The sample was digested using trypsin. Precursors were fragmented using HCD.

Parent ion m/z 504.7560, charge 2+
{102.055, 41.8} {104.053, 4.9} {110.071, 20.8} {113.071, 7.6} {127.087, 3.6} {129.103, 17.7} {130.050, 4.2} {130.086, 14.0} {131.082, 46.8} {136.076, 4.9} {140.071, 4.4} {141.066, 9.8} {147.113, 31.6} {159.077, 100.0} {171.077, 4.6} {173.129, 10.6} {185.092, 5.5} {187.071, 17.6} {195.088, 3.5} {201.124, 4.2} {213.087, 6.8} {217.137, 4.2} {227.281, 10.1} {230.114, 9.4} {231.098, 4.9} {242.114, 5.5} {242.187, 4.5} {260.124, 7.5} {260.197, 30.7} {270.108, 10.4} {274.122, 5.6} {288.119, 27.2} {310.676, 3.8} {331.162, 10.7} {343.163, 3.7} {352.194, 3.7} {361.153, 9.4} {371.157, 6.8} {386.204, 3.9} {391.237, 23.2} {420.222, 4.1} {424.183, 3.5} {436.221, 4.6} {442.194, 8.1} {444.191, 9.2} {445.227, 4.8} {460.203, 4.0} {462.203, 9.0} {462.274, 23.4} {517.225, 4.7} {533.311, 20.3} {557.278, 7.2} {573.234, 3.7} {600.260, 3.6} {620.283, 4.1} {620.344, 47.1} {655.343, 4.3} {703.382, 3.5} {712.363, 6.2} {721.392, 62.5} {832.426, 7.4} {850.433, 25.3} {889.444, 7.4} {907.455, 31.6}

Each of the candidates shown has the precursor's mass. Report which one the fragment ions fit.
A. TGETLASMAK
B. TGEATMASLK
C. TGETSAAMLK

TGETSAAMLK, choice C. Compare the matched b and y ions: 9 for A, 8 for B and 12 for C.

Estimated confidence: 0.99
Assignments: 102.055 Imm-E, 104.053 Imm-M, 129.103 y1-18, 130.086 y1-17, 131.082 a2, 141.066 b2-18, 147.113 y1, 159.077 b2, 187.071 int. GE, 213.087 int. ET-18, 230.114 int. SAA, 231.098 int. ET, 242.187 y2-18, 260.124 a3, 260.197 y2, 270.108 b3-18, 274.122 int. AAM, 288.119 b3, 310.676 y6^2, 331.162 int. TSAA, 352.194 y7-18^2, 361.153 int. SAAM, 371.157 b4-18, 391.237 y3, 445.227 y9-18^2, 462.274 y4, 533.311 y5, 600.260 b7-18, 620.344 y6, 703.382 y7-18, 721.392 y7, 832.426 y8-18, 850.433 y8, 889.444 y9-18, 907.455 y9